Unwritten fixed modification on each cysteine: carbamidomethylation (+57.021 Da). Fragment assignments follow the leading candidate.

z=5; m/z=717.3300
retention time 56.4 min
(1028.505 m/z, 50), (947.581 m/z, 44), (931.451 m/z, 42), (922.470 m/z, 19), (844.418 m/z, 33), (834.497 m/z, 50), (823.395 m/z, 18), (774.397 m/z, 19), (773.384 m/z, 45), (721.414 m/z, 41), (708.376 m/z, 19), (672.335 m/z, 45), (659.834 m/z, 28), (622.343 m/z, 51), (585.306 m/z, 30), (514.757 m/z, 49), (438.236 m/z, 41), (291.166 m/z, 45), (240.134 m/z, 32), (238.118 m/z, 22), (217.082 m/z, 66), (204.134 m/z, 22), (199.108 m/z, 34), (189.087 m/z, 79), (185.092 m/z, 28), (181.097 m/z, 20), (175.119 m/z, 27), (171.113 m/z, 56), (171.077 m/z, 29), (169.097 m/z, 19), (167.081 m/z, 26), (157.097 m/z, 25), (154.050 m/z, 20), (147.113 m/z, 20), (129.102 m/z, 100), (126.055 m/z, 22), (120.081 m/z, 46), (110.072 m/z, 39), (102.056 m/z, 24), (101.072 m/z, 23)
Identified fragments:
m/z 147.11: y1+ +K
m/z 204.13: y2+ +G
m/z 291.17: y3+ +S
m/z 438.24: y4+ +F
m/z 585.31: y5+ +F
m/z 672.34: y6+ +S
m/z 773.38: y7+ +T
m/z 844.42: y8+ +A
m/z 931.45: y9+ +S
m/z 1028.51: y10+ +P
m/z 514.76: y10++
m/z 217.08: b2+ +SE
m/z 129.10: y1-H2O+
m/z 189.09: a2+
m/z 157.10: int. PS-CO
m/z 167.08: int. PS-H2O
m/z 171.11: int. TP-CO
m/z 181.10: int. TP-H2O
m/z 185.09: int. PS
m/z 199.11: int. TP
m/z 101.07: imm(Q)
m/z 102.06: imm(E)
m/z 110.07: imm(H)
m/z 120.08: imm(F)
Top hit: SEESSHYSTEKESEKTAESQTPTPSATSFFSGK isolated at M+1 - 0.90
Chemical formula: C151H229N39O62
Intensity explained: 68%
Taxon: Homo sapiens
Neutral mass: 3581.614 Da (M+1 peak)

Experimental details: Species sampled: Homo sapiens. Cleaved with trypsin. The fragments were produced by HCD.